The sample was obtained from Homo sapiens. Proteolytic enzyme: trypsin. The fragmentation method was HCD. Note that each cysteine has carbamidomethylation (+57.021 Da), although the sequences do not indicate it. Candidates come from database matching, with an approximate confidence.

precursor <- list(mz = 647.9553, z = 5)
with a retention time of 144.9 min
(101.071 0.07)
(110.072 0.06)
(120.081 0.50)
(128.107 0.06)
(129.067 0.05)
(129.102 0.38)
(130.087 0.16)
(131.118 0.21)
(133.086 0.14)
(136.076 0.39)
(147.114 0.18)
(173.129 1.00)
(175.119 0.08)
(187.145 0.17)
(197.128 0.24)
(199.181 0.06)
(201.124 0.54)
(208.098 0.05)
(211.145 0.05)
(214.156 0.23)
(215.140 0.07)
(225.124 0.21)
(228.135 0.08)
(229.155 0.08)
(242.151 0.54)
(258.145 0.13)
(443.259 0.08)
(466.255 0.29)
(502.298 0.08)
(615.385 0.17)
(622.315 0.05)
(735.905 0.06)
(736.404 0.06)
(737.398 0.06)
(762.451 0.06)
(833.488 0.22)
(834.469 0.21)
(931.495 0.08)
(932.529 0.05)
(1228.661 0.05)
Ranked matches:
1. SLLQLPENHTAFSTLIDKGTHVAFLNLQK 90%
Elemental formula: C147H235N39O43 | Calculated mass: 3234.7401 Da | Share of listed intensity explained: 70% | Bonds covered: 7 of 28 | Precursor neutral mass: 3234.740 Da
Marked peaks: 173.129 is a2; 242.151 is int(LQ); 201.124 is b2; 120.081 is immonium F; 129.102 is y1-H2O; 197.128 is int(TL-H2O); 214.156 is int(LQ-CO); 833.488 is y7; 147.114 is y1; 187.145 is int(TL-CO); 615.385 is y5; 130.087 is y1-NH3; 258.145 is y2-NH3; 502.298 is y4; 228.135 is int(LN); 215.140 is int(TL); 101.071 is immonium Q; 736.404 is y13²⁺ isotope; 110.072 is immonium H; 762.451 is y6; 735.905 is y13²⁺; 211.145 is int(LP); 1228.661 is b23-H2O²⁺